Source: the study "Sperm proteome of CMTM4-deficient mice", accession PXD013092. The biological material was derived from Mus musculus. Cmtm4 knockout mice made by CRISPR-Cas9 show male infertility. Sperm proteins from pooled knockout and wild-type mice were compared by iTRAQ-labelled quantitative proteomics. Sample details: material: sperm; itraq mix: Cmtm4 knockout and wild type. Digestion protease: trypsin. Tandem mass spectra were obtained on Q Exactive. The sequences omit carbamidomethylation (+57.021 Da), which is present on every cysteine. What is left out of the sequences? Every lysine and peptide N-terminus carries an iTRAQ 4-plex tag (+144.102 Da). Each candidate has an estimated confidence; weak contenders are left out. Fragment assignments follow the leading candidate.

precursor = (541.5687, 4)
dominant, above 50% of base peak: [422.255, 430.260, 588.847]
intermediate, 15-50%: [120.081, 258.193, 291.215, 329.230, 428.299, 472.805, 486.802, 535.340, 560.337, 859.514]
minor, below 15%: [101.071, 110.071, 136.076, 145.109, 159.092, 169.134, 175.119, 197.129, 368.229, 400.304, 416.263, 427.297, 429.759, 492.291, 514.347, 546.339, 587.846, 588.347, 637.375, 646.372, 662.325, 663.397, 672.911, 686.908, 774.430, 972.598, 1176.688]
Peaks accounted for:
101.071 immonium Q
120.081 immonium F
145.109 tag ion
169.134 int(PV-CO)
197.129 int(PV)
258.193 b1
291.215 y1
329.230 b2
422.255 y2
430.260 b5^2
486.802 b6^2
535.340 y3
560.337 b7^2
588.847 b8^2
637.375 b9^2
646.372 y4-NH3
663.397 y4
686.908 b10^2
774.430 y5-NH3
859.514 b5
972.598 b6
1176.688 b8
Top hit: IAKEEIFGPVQQIMK
Confidence: confident
Could also be: none close
Elemental formula: C91[13C]9H167N22[15N]3O25S | Calculated monoisotopic mass: 2162.2499 Da | Bond coverage: 12 of 14 | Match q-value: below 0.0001 | Measured neutral mass: 2162.246 Da | Residues the ladder does not order: K3-E5